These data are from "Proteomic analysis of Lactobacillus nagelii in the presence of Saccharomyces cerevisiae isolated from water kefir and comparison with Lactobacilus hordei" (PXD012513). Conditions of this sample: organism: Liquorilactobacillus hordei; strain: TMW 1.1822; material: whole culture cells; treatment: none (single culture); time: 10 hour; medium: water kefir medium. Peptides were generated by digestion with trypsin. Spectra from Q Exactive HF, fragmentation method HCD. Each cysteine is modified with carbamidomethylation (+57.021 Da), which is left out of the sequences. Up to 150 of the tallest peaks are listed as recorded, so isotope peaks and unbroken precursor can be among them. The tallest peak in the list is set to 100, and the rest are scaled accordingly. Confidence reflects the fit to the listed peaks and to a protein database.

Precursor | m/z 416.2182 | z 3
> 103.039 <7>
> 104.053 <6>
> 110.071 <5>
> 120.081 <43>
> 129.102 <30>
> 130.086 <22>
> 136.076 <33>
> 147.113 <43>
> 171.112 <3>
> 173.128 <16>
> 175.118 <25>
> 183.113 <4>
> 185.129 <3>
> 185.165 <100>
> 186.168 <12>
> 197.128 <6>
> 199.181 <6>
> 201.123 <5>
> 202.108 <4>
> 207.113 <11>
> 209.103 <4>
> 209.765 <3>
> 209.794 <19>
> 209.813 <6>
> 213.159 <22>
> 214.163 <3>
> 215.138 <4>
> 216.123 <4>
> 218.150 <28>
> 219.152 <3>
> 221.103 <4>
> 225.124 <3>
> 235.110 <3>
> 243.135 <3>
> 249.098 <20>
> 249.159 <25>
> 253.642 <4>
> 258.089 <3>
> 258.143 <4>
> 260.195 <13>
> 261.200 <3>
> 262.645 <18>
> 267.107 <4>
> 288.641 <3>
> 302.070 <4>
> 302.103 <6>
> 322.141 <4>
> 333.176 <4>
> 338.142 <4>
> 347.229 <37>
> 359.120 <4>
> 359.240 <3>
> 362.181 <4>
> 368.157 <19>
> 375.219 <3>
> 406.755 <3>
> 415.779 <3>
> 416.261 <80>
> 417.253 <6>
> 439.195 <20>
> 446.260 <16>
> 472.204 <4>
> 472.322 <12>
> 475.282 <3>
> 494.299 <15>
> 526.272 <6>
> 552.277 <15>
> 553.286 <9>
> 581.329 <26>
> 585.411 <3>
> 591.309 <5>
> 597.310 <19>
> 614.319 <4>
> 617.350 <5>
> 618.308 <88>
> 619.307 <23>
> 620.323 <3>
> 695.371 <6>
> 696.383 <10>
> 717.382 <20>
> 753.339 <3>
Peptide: TEHALNSFSIK, near certain, 99%
Precursor error: -2.1 ppm
Matched intensity: 28%
Protein's organism: Liquorilactobacillus hordei
Observed mass: 1245.633 Da
Identified fragments: 110.071 = immonium H, 120.081 = immonium F, 129.102 = y1-H2O+, 130.086 = y1-NH3+, 147.113 = y1+, 260.195 = y2+, 261.200 = y2+ isotope, 322.141 = int SFS, 347.229 = y3+, 368.157 = b3+, 439.195 = b4+, 494.299 = y4+, 552.277 = b5+, 581.329 = y5+, 695.371 = y6+